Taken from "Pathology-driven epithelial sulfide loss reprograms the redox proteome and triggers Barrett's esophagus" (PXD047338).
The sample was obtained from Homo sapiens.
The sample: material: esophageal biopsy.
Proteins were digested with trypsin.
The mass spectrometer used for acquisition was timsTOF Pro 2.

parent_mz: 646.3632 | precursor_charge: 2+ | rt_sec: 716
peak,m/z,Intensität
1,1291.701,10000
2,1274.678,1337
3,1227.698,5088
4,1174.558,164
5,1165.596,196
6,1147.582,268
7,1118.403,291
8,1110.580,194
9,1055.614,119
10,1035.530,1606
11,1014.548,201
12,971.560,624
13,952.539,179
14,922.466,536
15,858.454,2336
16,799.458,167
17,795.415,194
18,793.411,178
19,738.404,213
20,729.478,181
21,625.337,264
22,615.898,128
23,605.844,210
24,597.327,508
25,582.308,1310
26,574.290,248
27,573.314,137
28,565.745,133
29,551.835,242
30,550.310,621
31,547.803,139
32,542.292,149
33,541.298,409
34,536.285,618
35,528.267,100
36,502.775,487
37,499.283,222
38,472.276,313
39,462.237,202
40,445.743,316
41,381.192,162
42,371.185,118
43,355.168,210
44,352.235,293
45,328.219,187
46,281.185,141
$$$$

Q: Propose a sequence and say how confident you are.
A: KQLEKETLM[Oxidation]R (high, 90%)

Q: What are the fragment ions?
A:
536.285,y4
793.411,y6
922.466,y7
1035.530,y8
582.308,y9²⁺
499.283,b4
550.310,y9-CH4SO²⁺
573.314,y9-H2O²⁺
352.235,b3-H2O
738.404,b6-H2O
952.539,b8-H2O
1291.701,precursor

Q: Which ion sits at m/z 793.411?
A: The ion y6 gives the peak at m/z 793.411; it corresponds to the last 6 residues (KETLMR), charge 1+.